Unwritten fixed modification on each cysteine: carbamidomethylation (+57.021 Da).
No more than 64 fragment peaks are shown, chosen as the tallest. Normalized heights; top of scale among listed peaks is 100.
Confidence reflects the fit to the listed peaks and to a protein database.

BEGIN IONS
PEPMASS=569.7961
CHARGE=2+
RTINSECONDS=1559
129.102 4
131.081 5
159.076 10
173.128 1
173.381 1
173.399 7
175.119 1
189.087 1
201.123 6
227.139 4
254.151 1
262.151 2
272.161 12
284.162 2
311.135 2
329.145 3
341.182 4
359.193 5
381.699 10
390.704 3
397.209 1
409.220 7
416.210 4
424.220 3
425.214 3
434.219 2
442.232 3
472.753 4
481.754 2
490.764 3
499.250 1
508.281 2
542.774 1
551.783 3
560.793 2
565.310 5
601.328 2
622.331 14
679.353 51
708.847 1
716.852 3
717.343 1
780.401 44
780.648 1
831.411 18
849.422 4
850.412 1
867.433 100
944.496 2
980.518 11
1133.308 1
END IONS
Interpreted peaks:
  867.43 y9
  679.35 y7
  780.40 y8
  622.33 y6
  272.16 b3
  980.52 y10
  381.70 y8-H2O^2
  159.08 b2
  409.22 y3
  201.12 internal-IS
  131.08 a2
  359.19 b4
  565.31 y5
  849.42 y9-H2O
  341.18 b4-H2O
  390.70 y8^2
  490.76 y10^2
  425.21 y9-H2O^2
  442.23 b5-H2O
  481.75 y10-H2O^2
  434.22 y9^2
  262.15 y2
  560.79 precursor-H2O^2
  189.09 internal-ST
  175.12 y1
  254.15 b3-H2O
  850.41 y9-NH3
  499.25 b6-H2O
  173.13 internal-IS-CO
Best hit: SAISTGGGVFSR
Assignment confidence: very strong, 99%
Modified residues: none | Elemental formula: C48H79N15O17 | Theoretical neutral mass: 1137.5778 Da | Precursor mass error: -0.2 ppm | Bond coverage: 9 of 11 | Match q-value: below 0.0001 | Protein match: NAD-specific glutamate dehydrogenase (gdhB, A0A0D8FYP6) | Protein positions: 1019-1030 | Protein's organism: Ferrimicrobium acidiphilum | Measured neutral mass: 1137.578 Da | Peptide ends: one end was not made by the enzyme | Order not fixed by the main ion series: S1-A2, G8-V9

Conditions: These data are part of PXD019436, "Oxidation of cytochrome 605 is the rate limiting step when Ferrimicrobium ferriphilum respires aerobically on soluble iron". This sample is of Ferrimicrobium acidiphilum DSM 19497 origin. The digest was prepared with trypsin. MS2 spectra: HCD, acquired on Orbitrap Fusion.